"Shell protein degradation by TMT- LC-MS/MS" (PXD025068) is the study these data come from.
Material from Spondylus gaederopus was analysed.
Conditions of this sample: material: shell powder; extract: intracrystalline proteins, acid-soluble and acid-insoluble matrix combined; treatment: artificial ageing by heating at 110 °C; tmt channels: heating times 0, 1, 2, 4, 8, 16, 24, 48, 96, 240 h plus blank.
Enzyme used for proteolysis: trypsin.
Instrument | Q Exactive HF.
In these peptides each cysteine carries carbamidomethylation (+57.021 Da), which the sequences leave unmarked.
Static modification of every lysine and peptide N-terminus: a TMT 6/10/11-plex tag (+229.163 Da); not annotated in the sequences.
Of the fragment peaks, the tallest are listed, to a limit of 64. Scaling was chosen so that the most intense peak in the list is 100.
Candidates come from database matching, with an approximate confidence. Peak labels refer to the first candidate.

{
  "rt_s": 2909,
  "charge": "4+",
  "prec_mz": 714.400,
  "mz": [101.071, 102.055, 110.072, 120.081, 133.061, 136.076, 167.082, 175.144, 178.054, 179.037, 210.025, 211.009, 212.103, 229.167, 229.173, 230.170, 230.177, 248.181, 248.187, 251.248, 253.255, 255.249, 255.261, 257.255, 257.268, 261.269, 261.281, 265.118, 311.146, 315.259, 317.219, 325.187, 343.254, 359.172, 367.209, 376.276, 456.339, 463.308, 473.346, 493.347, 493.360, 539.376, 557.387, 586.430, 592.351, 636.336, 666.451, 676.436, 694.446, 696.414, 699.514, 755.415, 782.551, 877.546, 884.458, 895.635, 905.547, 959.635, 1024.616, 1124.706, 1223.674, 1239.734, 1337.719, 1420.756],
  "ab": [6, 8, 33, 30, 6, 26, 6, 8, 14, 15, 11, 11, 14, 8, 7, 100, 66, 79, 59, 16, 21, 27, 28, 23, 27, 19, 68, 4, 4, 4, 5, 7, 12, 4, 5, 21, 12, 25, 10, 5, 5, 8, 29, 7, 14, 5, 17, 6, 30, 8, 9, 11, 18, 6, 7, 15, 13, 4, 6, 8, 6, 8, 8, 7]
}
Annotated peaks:
343.254	b1 +I
456.339	b2 +I
557.387	b3 +T
694.446	b4 +H
905.547	b6 +PN
1223.674	b9 +FNG
1337.719	b10 +N
539.376	b3-H2O
676.436	b4-H2O
1420.756	b11-H2O
315.259	a1
666.451	a4
877.546	a6
110.072	imm. H
120.081	imm. F
230.170	intact tag
Possible peptides:
#1 IITHPNFNGNTLDNDIMLIKL | 80%
Neutral mass: 2853.571 Da